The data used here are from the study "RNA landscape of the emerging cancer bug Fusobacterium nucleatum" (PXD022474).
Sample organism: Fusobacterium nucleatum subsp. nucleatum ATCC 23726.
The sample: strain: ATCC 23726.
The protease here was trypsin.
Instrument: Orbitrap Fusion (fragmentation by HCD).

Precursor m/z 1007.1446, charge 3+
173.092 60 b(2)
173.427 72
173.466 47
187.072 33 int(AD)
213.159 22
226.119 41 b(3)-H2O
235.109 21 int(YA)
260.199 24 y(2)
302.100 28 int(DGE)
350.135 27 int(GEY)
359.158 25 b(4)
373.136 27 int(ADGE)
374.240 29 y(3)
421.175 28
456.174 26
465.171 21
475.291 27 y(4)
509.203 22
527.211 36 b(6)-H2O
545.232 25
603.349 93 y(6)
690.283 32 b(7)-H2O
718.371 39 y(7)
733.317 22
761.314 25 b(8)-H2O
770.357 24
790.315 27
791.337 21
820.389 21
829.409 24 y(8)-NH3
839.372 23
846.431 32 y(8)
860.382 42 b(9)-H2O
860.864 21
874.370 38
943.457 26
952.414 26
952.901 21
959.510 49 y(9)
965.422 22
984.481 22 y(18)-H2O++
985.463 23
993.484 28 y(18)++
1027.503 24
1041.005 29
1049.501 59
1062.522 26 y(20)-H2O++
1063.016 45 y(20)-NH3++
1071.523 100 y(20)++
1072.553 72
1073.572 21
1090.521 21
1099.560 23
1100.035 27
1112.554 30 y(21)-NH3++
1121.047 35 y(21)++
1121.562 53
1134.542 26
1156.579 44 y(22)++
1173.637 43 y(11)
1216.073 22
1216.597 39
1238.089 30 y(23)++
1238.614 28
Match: ATADGEYAVGVTYENPAVTLLQDGATNLK and a calcium ion in place of two protons (+37.947 Da), position not fixed by the fragments
Assignment confidence: 0.90
Source protein: ABC transporter, solute-binding protein (HMPREF0397_0709, D5RBX4)
Organism: Fusobacterium nucleatum